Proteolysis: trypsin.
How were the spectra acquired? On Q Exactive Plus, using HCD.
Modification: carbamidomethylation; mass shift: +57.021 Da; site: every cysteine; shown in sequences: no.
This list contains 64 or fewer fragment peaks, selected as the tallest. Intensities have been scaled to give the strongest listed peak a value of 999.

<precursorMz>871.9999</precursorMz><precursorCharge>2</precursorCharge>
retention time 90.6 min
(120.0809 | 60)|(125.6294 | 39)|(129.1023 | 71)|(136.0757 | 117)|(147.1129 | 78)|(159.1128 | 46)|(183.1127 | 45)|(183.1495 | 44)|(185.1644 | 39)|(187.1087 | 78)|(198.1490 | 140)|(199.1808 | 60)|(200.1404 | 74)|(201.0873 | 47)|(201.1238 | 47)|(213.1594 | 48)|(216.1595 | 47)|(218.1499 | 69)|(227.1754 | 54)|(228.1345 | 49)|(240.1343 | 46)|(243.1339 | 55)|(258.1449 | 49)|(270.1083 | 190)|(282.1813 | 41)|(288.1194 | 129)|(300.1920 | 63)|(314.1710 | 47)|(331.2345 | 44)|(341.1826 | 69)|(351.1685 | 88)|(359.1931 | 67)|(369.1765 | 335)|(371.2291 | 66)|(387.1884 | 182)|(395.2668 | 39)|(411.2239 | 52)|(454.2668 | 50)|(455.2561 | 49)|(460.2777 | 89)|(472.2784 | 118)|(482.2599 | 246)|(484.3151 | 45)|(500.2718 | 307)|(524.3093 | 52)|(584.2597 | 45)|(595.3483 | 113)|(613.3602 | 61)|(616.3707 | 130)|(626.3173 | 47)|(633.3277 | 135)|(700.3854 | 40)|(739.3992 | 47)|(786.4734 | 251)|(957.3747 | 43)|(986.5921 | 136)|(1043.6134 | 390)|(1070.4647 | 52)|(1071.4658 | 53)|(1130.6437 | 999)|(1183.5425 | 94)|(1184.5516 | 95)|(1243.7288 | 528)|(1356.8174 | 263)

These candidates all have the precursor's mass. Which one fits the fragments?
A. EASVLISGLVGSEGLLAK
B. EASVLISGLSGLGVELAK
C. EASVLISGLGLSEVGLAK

Option B, EASVLISGLSGLGVELAK. In terms of matched b and y ions, the counts are 14 for A, 17 for B and 15 for C.

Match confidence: 99%
Assignments:
129.1023	y1-H2O
147.1129	y1
159.1128	internal SV-CO
185.1644	internal VL-CO
187.1087	internal SV
199.1808	internal LI-CO
200.1404	y2-H2O
201.0873	b2
201.1238	y2-NH3
213.1594	internal VL
218.1499	y2
227.1754	internal LI
228.1345	internal GLG
240.1343	internal ASV-H2O
243.1339	internal EL
258.1449	internal ASV
270.1083	b3-H2O
282.1813	internal SVL-H2O
288.1194	b3
300.1920	internal SVL
314.1710	internal ELA
331.2345	y3
359.1931	a4
369.1765	b4-H2O
371.2291	internal ASVL
387.1884	b4
460.2777	y4
472.2784	a5
482.2599	b5-H2O
500.2718	b5
595.3483	b6-H2O
613.3602	b6
616.3707	y6
700.3854	b7
739.3992	b8-H2O
786.4734	y8
986.5921	y10
1043.6134	y11
1130.6437	y12
1243.7288	y13
1356.8174	y14